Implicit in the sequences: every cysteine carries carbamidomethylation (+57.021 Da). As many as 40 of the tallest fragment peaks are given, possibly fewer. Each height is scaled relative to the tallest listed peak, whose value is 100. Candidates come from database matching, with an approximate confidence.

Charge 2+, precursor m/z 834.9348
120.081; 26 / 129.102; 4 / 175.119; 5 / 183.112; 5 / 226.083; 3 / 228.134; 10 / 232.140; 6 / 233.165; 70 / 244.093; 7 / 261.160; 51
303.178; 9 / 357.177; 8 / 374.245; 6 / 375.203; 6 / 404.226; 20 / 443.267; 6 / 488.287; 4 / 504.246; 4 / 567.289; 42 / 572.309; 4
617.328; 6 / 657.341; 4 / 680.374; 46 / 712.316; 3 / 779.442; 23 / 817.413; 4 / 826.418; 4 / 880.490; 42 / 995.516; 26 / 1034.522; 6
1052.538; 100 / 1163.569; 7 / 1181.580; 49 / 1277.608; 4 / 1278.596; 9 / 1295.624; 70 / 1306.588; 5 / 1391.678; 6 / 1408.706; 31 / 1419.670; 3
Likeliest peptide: LFLNEGDTVIYTAGR (0.99)
PTMs: none
Molecular formula: C75H117N19O24
Calculated monoisotopic mass: 1667.8519 Da
Matched intensity: 95%
Source protein: C-terminal processing peptidase (KIW84_071701, A0A9D4VIZ7)
Protein positions: 336-350
Protein's organism: Pisum sativum
Neutral mass: 1667.855 Da
Stretches of unproven order: L1-F2
Assignments:
  120.081 imm. F
  175.119 y1
  226.083 internal NE-H2O
  228.134 internal LN
  232.140 y2
  233.165 a2
  244.093 internal NE
  261.160 b2
  303.178 y3
  357.177 internal LNE
  374.245 b3
  375.203 internal FLN
  404.226 y4
  488.287 b4
  504.246 internal FLNE
  567.289 y5
  617.328 b5
  680.374 y6
  779.442 y7
  826.418 prec-NH3++
  880.490 y8
  995.516 y9
  1034.522 y10-H2O
  1052.538 y10
  1163.569 y11-H2O
  1181.580 y11
  1277.608 y12-H2O
  1278.596 y12-NH3
  1295.624 y12
  1391.678 y13-NH3
  1408.706 y13

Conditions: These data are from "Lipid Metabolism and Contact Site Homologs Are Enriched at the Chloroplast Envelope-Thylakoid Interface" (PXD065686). The biological source of the sample is Lathyrus oleraceus. Sample details: material: chloroplast membrane fraction; extract: sucrose gradient membrane fraction, in-gel tryptic digest. For digestion, trypsin was used. Acquired on Orbitrap Eclipse.